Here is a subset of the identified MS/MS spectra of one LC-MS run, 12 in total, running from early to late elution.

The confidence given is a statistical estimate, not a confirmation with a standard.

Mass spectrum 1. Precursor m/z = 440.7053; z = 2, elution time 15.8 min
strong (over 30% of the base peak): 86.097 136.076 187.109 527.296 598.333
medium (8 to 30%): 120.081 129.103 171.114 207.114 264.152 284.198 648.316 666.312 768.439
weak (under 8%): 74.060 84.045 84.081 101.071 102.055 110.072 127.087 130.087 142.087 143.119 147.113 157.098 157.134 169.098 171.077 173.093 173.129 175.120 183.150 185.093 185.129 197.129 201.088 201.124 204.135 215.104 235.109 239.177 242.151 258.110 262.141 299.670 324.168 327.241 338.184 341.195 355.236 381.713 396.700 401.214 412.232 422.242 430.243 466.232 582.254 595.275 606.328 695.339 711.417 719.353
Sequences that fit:
1) DVAEGFDK: 99%
Peak assignments: 84.045 -> imm(E-H2O), 84.081 -> imm(K-NH3), 102.055 -> imm(E), 120.081 -> imm(F), 129.103 -> y1-H2O, 130.087 -> y1-NH3, 147.113 -> y1, 187.109 -> a2, 215.104 -> b2, 262.141 -> y2, 466.232 -> y4, 595.275 -> y5, 666.312 -> y6

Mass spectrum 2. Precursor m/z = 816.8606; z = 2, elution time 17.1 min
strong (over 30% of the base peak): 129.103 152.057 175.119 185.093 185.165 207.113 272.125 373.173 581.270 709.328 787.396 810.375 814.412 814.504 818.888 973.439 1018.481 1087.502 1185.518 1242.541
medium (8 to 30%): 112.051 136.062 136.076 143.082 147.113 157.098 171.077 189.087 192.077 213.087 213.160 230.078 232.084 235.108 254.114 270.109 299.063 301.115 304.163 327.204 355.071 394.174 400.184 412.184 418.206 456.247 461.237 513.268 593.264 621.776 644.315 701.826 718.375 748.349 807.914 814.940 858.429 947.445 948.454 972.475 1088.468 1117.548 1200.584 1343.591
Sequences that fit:
1) STTTGPDYTQYNER: 99%
Peak assignments: 136.076 -> imm(Y), 171.077 -> b2-H2O, 175.119 -> y1, 189.087 -> b2, 270.109 -> int(GPD), 272.125 -> b3-H2O, 304.163 -> y2, 373.173 -> b4-H2O, 418.206 -> y3, 581.270 -> y4, 593.264 -> y9++, 621.776 -> y10++, 709.328 -> y5, 810.375 -> y6, 973.439 -> y7, 1088.468 -> y8, 1185.518 -> y9, 1242.541 -> y10, 1343.591 -> y11

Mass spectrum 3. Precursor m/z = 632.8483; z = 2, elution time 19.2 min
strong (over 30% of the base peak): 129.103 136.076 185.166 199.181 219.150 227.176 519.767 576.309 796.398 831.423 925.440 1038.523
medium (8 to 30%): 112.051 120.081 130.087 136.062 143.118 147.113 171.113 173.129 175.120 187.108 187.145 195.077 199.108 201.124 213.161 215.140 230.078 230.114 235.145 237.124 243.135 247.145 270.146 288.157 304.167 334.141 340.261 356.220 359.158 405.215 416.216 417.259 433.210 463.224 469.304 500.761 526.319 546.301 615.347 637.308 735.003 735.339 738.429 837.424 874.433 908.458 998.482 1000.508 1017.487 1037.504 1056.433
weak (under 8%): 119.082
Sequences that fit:
1) ILLEYSEGGKR: 99%
Peak assignments: 136.076 -> imm(Y), 175.120 -> y1, 199.181 -> a2, 215.140 -> int(LE-CO), 227.176 -> b2, 243.135 -> int(LE), 340.261 -> b3, 356.220 -> int(LLE), 417.259 -> y4, 463.224 -> y8++, 469.304 -> b4, 519.767 -> y9++, 546.301 -> y5, 576.309 -> y10++, 796.398 -> y7, 925.440 -> y8, 1038.523 -> y9

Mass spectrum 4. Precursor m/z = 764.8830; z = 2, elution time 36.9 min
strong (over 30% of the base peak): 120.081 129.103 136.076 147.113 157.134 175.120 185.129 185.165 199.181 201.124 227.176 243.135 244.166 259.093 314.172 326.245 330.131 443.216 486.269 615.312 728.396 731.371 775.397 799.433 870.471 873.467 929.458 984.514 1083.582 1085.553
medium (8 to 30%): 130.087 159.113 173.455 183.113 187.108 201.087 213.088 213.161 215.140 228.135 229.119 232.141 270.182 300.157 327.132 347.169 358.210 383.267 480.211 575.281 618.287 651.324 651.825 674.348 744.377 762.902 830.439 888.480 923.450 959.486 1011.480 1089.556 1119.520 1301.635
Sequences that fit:
1) INPDNSITVIDDGR: 90%
Peak assignments: 175.120 -> y1, 228.135 -> b2, 232.141 -> y2, 347.169 -> y3, 575.281 -> y5, 651.324 -> y12++, 651.825 -> y12++ M+1, 674.348 -> y6, 775.397 -> y7, 870.471 -> y8-H2O, 888.480 -> y8, 1089.556 -> y10, 1301.635 -> y12

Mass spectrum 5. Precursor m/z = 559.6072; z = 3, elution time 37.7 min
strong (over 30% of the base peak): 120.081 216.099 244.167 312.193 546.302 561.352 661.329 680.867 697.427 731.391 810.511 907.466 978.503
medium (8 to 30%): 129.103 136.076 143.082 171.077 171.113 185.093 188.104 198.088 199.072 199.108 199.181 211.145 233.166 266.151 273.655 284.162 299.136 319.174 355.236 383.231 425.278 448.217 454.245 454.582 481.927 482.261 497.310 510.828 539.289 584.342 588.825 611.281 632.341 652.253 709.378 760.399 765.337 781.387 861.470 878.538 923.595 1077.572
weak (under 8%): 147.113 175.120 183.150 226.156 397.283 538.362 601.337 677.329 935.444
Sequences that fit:
1) ESGC(cam)HVIIGLYEGSR: 90%
Peak assignments: 136.076 -> imm(Y), 175.120 -> y1, 199.072 -> b2-H2O, 216.099 -> y4-NH3++, 319.174 -> y3, 448.217 -> y4, 611.281 -> y5, 652.253 -> b6-H2O, 765.337 -> b7-H2O, 781.387 -> y7, 935.444 -> b9-H2O
Another precursor seems to contribute: NTTPSVVAFVDGGERK [z=3] - 147.113 -> y1, 546.302 -> y5, 661.329 -> y6, 760.399 -> y7, 907.466 -> y8, 978.503 -> y9, 1077.572 -> y10

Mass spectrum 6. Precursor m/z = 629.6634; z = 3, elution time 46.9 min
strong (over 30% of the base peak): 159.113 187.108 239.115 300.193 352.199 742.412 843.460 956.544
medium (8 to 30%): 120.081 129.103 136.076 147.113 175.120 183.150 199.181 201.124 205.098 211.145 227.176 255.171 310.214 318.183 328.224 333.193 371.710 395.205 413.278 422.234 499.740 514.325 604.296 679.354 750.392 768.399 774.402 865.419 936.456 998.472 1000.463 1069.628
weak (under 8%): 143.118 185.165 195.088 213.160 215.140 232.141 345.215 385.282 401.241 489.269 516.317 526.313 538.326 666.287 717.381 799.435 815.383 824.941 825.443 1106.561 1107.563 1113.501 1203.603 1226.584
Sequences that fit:
1) THLPIVIDPSHATGDWK: 90%
Peak assignments: 129.103 -> y1-H2O, 147.113 -> y1, 239.115 -> b2, 333.193 -> y2, 352.199 -> b3, 499.740 -> y9++, 768.399 -> y14++, 824.941 -> y15++, 825.443 -> y15++ M+1, 998.472 -> y9, 1113.501 -> y10, 1226.584 -> y11
Another precursor seems to contribute: SVLITPEVIER [z=2] - 175.120 -> y1, 187.108 -> b2, 300.193 -> b3, 413.278 -> b4, 514.325 -> b5, 516.317 -> y4, 742.412 -> y6, 843.460 -> y7, 956.544 -> y8, 1069.628 -> y9

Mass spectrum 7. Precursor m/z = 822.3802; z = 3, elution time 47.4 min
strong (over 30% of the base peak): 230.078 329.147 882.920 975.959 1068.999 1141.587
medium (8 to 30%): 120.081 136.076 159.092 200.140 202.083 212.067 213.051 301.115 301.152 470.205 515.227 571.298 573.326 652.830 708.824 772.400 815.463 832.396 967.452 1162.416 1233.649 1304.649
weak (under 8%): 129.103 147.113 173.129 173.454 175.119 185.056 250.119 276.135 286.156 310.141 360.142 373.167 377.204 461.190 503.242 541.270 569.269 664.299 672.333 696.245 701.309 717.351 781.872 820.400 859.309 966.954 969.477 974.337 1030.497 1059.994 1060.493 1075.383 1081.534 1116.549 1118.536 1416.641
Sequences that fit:
1) DNVWWTTEEYPNDNKPVTEK: 99%
Peak assignments: 129.103 -> y1-H2O, 136.076 -> imm(Y), 147.113 -> y1, 159.092 -> imm(W), 202.083 -> a2, 212.067 -> b2-H2O, 213.051 -> b2-NH3, 230.078 -> b2, 286.156 -> int(VW), 301.152 -> a3, 329.147 -> b3, 360.142 -> int(TEE), 373.167 -> int(WW), 377.204 -> y3, 461.190 -> int(TTEE), 515.227 -> b4, 569.269 -> int(PNDNK), 571.298 -> y10++, 573.326 -> y5, 652.830 -> y11++, 701.309 -> b5, 717.351 -> y12++, 781.872 -> y13++, 815.463 -> y7, 832.396 -> y14++, 882.920 -> y15++, 966.954 -> y16-H2O++, 967.452 -> y16-NH3++, 975.959 -> y16++, 1059.994 -> y17-H2O++, 1060.493 -> y17-NH3++, 1068.999 -> y17++, 1118.536 -> y18++, 1141.587 -> y10, 1304.649 -> y11

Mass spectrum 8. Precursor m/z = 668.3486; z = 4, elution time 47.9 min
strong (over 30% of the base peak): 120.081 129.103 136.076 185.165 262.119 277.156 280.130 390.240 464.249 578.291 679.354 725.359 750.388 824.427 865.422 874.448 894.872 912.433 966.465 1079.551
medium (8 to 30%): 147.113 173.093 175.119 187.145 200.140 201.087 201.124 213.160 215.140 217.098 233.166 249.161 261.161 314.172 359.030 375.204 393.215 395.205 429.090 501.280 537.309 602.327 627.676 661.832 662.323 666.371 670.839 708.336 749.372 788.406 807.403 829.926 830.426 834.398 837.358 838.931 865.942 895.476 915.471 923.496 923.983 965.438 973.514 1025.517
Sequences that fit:
1) AKVENYKELGLNSETAVVFNTTSR: 90%
Peak assignments: 120.081 -> imm(F), 136.076 -> imm(Y), 175.119 -> y1, 200.140 -> b2, 464.249 -> y4, 578.291 -> y5, 708.336 -> y6-NH3, 725.359 -> y6, 788.406 -> b14++, 807.403 -> y7-NH3, 824.427 -> y7, 829.926 -> b15-H2O++, 830.426 -> b15-H2O++ M+1, 838.931 -> b15++, 865.942 -> b16-NH3++, 874.448 -> b16++, 915.471 -> b17-NH3++, 923.496 -> y8, 923.983 -> b17++, 973.514 -> b18++

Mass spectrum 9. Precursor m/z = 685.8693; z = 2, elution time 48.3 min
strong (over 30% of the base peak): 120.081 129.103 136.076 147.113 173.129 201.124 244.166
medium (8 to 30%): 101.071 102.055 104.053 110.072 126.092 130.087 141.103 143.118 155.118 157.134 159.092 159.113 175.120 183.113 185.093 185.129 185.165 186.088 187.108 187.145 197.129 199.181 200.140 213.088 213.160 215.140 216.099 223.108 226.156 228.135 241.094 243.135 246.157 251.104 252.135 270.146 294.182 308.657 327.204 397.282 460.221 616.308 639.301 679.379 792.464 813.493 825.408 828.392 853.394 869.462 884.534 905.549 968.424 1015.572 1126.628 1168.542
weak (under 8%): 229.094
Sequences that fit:
1) YSSGAIIGSQFIK: 90%
Peak assignments: 101.071 -> imm(Q), 120.081 -> imm(F), 129.103 -> y1-H2O, 130.087 -> y1-NH3, 136.076 -> imm(Y), 147.113 -> y1, 216.099 -> int(SGA), 223.108 -> a2, 251.104 -> b2, 679.379 -> y6, 792.464 -> y7, 905.549 -> y8

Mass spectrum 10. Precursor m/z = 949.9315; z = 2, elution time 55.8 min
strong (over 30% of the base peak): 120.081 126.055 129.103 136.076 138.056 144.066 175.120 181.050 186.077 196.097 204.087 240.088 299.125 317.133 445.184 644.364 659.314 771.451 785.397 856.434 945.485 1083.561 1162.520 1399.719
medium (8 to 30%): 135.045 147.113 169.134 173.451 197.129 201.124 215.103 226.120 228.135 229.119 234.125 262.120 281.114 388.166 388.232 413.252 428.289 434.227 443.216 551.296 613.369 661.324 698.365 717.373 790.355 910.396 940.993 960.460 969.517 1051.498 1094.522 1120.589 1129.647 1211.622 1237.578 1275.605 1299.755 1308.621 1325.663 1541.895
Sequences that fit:
1) NFNNTAWDEYPLTADK: 90%
Peak assignments: 120.081 -> imm(F), 129.103 -> y1-H2O, 136.076 -> imm(Y), 147.113 -> y1, 234.125 -> a2, 262.120 -> b2, 434.227 -> y4, 644.364 -> y6, 1051.498 -> y9, 1237.578 -> y10, 1308.621 -> y11
Another precursor seems to contribute: VDIDQNQNLASFYNVR [z=2] - 175.120 -> y1, 215.103 -> b2, 388.232 -> y3, 443.216 -> b4, 551.296 -> y4, 698.365 -> y5, 785.397 -> y6, 856.434 -> y7, 969.517 -> y8, 1083.561 -> y9, 1211.622 -> y10, 1325.663 -> y11

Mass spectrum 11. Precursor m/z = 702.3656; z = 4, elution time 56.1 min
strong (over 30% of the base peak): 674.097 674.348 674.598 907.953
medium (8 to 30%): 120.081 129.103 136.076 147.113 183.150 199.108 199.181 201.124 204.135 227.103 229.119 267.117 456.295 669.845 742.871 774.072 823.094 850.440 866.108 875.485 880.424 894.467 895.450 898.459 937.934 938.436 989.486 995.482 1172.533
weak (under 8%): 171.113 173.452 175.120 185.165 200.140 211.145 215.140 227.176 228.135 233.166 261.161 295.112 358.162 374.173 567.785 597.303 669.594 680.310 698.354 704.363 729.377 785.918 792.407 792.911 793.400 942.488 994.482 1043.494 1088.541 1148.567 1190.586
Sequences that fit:
1) IPEFSVQAFHNGKFETVTDKDVLGK: 90%
Peak assignments: 120.081 -> imm(F), 129.103 -> y1-H2O, 147.113 -> y1, 183.150 -> a2, 204.135 -> y2, 211.145 -> b2, 374.173 -> int(PEF), 674.097 -> y24++++, 674.348 -> y24++++ M+1, 674.598 -> y24++++ M+2, 774.072 -> y21+++, 792.911 -> b14-H2O++, 793.400 -> b14-NH3++, 823.094 -> y22+++, 866.108 -> y23+++, 875.485 -> y8, 894.467 -> y16++, 898.459 -> y24+++, 907.953 -> b16-H2O++

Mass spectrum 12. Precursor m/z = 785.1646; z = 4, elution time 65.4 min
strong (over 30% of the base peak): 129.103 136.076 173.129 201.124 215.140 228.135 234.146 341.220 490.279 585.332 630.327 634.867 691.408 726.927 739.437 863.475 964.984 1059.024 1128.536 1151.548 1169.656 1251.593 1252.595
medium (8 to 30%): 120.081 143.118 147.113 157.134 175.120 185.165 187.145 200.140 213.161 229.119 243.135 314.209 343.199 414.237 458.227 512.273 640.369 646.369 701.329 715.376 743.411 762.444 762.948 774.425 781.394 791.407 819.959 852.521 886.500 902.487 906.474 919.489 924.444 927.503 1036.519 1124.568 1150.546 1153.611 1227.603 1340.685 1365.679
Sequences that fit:
1) VKDPSLVIDGEMQSDAAIVPSVGALKAPDSK: 99%
Peak assignments: 129.103 -> y1-H2O, 147.113 -> y1, 228.135 -> int(VGA), 234.146 -> y2, 341.220 -> int(VGAL), 343.199 -> b3, 585.332 -> y12++, 634.867 -> y13++, 640.369 -> b6, 691.408 -> y14++, 726.927 -> y15++, 739.437 -> b7, 762.444 -> y16++, 762.948 -> y16++ M+1, 819.959 -> y17++, 852.521 -> b8, 863.475 -> y18++, 886.500 -> y9, 927.503 -> y19++, 1153.611 -> b11, 1169.656 -> y12

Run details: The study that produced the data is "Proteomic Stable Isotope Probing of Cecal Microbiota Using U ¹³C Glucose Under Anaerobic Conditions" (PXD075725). The sample: organism: mouse cecal microbiota; treatment: 100% U-13C glucose labelling; medium: deoxygenated M9 medium with 0.3 g/L sodium thioglycolate; setting: anaerobic incubation. Proteins were proteolysed with trypsin. The instrument in this experiment was Orbitrap Fusion Lumos; ions were fragmented by HCD.